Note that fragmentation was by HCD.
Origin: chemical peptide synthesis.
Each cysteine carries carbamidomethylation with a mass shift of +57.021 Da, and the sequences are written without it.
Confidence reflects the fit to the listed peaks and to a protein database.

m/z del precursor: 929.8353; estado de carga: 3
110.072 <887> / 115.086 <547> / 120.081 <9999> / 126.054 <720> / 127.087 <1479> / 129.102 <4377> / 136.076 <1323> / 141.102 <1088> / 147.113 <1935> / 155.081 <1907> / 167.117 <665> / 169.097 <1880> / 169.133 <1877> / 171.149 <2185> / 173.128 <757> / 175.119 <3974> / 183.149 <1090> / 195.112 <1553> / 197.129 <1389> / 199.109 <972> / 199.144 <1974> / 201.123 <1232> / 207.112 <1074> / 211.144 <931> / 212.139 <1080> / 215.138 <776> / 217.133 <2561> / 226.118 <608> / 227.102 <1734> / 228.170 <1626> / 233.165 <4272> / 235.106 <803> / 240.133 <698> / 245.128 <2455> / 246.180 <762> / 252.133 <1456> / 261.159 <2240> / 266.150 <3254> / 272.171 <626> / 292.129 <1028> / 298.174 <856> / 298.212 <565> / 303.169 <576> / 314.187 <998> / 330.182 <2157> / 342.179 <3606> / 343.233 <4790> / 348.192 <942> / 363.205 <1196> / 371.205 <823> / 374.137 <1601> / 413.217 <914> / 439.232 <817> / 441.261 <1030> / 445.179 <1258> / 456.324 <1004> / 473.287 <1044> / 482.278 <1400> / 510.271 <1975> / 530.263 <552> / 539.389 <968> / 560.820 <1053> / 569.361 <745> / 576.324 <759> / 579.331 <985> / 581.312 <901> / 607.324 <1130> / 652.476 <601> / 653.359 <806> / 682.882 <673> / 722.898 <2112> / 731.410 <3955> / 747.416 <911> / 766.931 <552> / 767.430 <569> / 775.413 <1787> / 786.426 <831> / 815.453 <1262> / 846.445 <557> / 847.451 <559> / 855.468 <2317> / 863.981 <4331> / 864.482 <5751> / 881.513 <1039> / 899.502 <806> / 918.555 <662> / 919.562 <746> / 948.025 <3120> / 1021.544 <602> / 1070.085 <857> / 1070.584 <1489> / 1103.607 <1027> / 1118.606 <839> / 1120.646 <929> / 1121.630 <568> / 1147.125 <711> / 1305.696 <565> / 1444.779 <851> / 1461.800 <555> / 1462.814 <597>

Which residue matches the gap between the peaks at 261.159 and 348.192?
The distance between the peaks is 87.033, which fits the residue mass of serine (S), 87.032.

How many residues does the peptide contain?
Its length is 26 residues.

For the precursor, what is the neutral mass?
Take the m/z, subtract 1.00728, multiply what remains by 3, and you get 2786.484 Da.

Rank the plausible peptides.
FLSFGPPFPAPPAPPFPAAPGPWLRR
Assignment confidence: very high, 99%

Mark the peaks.
120.08 (imm. F), 864.48 (y7-NH3), 863.98 (y16 2+), 233.17 (a2), 175.12 (y1), 731.41 (y13 2+), 342.18 (PPF internal), 266.15 (PAP internal), 948.03 (y18 2+), 855.47 (y16-NH3 2+), 261.16 (b2), 330.18 (b3-H2O), 722.90 (y13-NH3 2+), 510.27 (PPFPA internal), 1070.58 (y20 2+ isotope), 252.13 (GPP internal), 815.45 (y15 2+), 363.21 (PAPP internal), 607.32 (PPFPAP internal), 560.82 (y10 2+), 881.51 (y7), 441.26 (y7 2+), 292.13 (SFG internal), 1103.61 (y10-NH3), 348.19 (b3), 1120.65 (y10), 413.22 (PFPA internal), 581.31 (PPFPAA internal), 1070.09 (y20 2+), 1444.78 (y13-NH3), 1118.61 (y21 2+), 439.23 (PPFP internal), 899.50 (y17 2+), 1147.13 (y22 2+), 240.13 (PAA internal), 682.88 (y12 2+), 226.12 (APG internal), 1462.81 (y13 isotope), 767.43 (y6-NH3), 1461.80 (y13), 766.93 (y14 2+)

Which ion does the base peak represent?
The peak at m/z 120.081 belongs to imm. F, i.e. the immonium ion of phenylalanine.

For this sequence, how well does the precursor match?
The calculated m/z comes out at 929.8356, for an error of -0.3 ppm.

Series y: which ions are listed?
y1, y7, y10, y12, y13, y14, y15, y16, y17, y18, y20, y21 and y22.

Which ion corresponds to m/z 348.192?
The identity of the m/z 348.192 peak is b3: the first 3 residues (FLS), charge 1+.